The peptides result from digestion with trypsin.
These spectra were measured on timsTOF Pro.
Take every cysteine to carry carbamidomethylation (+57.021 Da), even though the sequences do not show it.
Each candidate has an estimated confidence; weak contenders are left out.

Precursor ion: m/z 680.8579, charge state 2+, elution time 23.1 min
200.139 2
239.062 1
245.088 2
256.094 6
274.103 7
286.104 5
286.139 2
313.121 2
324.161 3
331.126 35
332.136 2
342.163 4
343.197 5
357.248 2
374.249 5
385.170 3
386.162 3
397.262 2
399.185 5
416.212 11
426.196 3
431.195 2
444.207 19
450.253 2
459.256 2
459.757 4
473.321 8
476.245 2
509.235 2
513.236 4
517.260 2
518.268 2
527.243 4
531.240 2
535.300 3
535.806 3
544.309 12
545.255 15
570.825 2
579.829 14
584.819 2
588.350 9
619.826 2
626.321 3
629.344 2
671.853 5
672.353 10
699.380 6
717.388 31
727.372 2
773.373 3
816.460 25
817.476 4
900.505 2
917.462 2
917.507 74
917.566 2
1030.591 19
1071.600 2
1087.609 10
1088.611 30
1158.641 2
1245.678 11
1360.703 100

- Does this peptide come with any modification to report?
  No modifications to list.

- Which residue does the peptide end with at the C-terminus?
  Residue: arginine (R).

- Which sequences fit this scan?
  DSAGITVEDVAKR (prob. 0.99)

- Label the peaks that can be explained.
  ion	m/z
parent	1360.703
y8	917.507
b4	331.126
y6	717.388
y7	816.460
b5	444.207
y9	1030.591
b6	545.255
y11^2	579.829
y10^2	544.309
a5	416.212
y12	1245.678
parent-NH3^2	672.353
y10	1087.609
y5	588.350
y4	473.321
b3	274.103
b3-H2O	256.094
y6-H2O	699.380
y3	374.249
parent-H2O^2	671.853
AGIT internal	343.197
b6-H2O	527.243
y10-H2O^2 13C	535.806
b7-H2O	626.321
b5-H2O	426.196
y10-H2O^2	535.300
b8	773.373
y8^2	459.256
a6	517.260
AK internal	200.139
y11-H2O^2	570.825
DVA internal	286.139
y8-H2O^2	450.253
y11	1158.641

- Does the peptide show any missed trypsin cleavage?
  Yes, 1: after K12.

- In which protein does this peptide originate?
  Glycine dehydrogenase (decarboxylating) (gcvP, P62920), residues 795 to 807.

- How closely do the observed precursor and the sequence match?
  Error +1.4 ppm vs. calculated m/z 680.8570.

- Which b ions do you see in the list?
  b3, b4, b5, b6 and b8.